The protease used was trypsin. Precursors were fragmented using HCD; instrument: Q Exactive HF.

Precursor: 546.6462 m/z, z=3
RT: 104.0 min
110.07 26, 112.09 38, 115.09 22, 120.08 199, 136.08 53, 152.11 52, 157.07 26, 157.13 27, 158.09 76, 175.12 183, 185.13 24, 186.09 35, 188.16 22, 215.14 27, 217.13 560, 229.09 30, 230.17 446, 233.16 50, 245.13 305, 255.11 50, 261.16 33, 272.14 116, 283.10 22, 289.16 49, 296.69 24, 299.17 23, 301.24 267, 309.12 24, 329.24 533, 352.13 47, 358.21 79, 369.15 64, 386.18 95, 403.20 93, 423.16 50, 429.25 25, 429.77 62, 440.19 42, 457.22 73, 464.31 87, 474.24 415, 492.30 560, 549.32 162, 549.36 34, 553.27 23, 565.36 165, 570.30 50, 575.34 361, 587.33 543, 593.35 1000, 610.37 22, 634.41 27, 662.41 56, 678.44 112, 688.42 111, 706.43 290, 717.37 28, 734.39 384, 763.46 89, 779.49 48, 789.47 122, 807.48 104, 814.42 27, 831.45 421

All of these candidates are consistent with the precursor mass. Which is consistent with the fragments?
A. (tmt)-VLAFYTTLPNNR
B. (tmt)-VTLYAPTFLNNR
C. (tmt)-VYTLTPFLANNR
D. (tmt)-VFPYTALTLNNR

Chosen: C ((tmt)-VYTLTPFLANNR).

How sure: very strong, 99%
Labelled peaks: b3 (593.35); b2 (492.30); internal-PF-28 (217.13); y5 (587.33); b1 (329.24); whole tag (230.17); y7 (831.45); y4 (474.24); y6 (734.39); b3-18 (575.34); internal-PF (245.13); b4 (706.43); a1 (301.24); F immonium (120.08); y1 (175.12); a3 (565.36); b5-18 (789.47); y2-17 (272.14); a4 (678.44); b4-18 (688.42); b5 (807.48); y3-17 (386.18); y3 (403.20); a2 (464.31); internal-PFL (358.21); y1-17 (158.09); y4-17 (457.22); Y immonium (136.08); y5-17 (570.30); internal-FL-28 (233.16); y2 (289.16); a5 (779.49); R-17 immonium (112.09); internal-AN (186.09); internal-FL (261.16); internal-NN (229.09); y6-17 (717.37); internal-TL (215.14); y7-17 (814.42); internal-LA-28 (157.13); internal-PFLA (429.25); internal-LA (185.13); internal-LAN (299.17)